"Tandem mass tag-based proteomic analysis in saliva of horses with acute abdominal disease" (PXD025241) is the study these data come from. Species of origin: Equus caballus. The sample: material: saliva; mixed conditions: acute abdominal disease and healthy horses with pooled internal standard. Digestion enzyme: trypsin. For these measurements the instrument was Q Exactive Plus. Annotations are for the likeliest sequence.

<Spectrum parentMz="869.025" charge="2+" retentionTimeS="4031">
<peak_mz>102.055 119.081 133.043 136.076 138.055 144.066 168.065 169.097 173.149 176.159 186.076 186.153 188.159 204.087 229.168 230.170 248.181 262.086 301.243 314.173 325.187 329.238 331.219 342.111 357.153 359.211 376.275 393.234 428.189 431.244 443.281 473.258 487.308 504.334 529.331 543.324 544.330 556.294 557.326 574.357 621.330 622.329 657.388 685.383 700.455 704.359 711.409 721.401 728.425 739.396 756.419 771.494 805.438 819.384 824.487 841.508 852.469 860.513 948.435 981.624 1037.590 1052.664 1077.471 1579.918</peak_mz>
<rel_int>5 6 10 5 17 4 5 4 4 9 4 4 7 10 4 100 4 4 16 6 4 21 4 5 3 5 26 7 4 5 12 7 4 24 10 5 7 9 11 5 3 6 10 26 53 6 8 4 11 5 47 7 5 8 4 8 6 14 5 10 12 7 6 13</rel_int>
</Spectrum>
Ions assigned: 376.275 is y1 | 504.334 is y2 | 700.455 is y4 | 771.494 is y5 | 981.624 is y7 | 1052.664 is y8 | 329.238 is b1 | 443.281 is b2 | 557.326 is b3 | 685.383 is b4 | 756.419 is b5 | 1037.590 is b8 | 487.308 is y2-NH3 | 739.396 is b5-NH3 | 852.469 is b6-NH3 | 301.243 is a1 | 529.331 is a3 | 657.388 is a4 | 728.425 is a5 | 860.513 is precursor-NH3^2 | 169.097 is int PA | 325.187 is int PVQ | 357.153 is int NNQ | 428.189 is int NNQA | 230.170 is whole tag
Leading candidate: [+229.1629]-VNNQALPAPVQK[+229.1629] (confidence 99%)
Mods: a TMT 6/10/11-plex tag on the N-terminus and a TMT 6/10/11-plex tag on K12
Calculated monoisotopic mass: 1736.0350 Da
Bond coverage: 9 of 11
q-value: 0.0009
Stretches of unproven order: L6-P7, P9-V10